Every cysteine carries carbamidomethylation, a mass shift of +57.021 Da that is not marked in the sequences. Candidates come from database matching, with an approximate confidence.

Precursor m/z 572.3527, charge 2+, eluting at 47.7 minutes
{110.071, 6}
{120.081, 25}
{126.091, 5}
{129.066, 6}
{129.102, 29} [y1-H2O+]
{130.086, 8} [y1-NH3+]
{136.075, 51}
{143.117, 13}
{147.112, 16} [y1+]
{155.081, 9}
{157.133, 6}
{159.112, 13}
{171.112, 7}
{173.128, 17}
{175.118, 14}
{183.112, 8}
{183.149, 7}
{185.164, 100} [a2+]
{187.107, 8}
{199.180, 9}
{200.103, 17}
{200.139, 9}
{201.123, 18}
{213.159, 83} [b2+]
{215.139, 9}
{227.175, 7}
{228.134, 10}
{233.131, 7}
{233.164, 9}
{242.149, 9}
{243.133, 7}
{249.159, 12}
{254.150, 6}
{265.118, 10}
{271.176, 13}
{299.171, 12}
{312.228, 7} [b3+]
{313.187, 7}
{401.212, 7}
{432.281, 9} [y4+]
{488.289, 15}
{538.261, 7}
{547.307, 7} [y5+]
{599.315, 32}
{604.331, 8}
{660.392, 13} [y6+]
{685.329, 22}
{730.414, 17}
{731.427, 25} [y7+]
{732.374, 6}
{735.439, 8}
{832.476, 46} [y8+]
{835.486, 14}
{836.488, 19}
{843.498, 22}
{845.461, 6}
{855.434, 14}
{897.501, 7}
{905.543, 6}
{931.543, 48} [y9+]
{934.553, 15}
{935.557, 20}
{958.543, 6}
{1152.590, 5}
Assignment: VLVTAIDTALK
Chance of being right: 99%
Lower-ranked matches: none found
Molecular formula: C52H94N12O16; Explained intensity: 39%; Bond coverage: 7 of 10; Order taken from the database: V1-L2, T8-L10

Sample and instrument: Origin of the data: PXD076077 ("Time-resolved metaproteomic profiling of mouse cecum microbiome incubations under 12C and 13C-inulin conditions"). Enzyme used for proteolysis: trypsin. Note that the data were acquired on Orbitrap Fusion with HCD fragmentation.